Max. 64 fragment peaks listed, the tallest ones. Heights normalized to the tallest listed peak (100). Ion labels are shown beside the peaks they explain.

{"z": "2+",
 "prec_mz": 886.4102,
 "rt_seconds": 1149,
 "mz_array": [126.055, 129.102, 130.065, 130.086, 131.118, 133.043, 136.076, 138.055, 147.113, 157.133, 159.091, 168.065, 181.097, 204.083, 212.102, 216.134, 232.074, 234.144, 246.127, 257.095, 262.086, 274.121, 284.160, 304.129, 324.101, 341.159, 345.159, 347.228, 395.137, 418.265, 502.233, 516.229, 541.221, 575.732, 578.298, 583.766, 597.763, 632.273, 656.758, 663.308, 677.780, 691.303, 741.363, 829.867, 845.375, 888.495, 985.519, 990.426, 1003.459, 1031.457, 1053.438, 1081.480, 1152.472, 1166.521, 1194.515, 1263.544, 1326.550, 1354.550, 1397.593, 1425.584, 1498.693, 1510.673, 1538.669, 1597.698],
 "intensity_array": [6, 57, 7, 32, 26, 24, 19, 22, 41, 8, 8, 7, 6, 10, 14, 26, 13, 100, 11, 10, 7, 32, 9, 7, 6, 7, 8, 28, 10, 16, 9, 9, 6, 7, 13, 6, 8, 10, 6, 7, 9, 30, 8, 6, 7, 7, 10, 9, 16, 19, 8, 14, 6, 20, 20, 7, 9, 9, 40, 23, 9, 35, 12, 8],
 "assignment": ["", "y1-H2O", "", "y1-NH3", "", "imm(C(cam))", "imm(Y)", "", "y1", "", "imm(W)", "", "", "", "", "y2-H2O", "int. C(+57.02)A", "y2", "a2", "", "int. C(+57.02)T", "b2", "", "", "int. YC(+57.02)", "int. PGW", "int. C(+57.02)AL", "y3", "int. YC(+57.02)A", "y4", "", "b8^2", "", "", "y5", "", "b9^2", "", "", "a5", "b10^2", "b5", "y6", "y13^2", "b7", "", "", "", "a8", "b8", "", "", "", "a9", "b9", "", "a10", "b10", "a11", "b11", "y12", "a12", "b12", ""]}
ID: IC(+57.02)TC(+57.02)RPGWYC(+57.02)ALSK
Est. probability: 99%
Modifications: carbamidomethylation on C2, carbamidomethylation on C4 and carbamidomethylation on C10
Formula: C76H118N22O21S3
Share of listed intensity explained: 75%
Bond coverage: 10 of 13
Source protein: Tumor necrosis factor receptor superfamily member 1B (TNFRSF1B, P20333)
Protein positions: 117-130
Organism: Homo sapiens

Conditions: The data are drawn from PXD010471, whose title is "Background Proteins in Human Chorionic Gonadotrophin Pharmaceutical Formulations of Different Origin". The sample was obtained from Homo sapiens. Proteins were proteolysed with trypsin. Spectra were acquired by HCD fragmentation; the instrument was Q Exactive.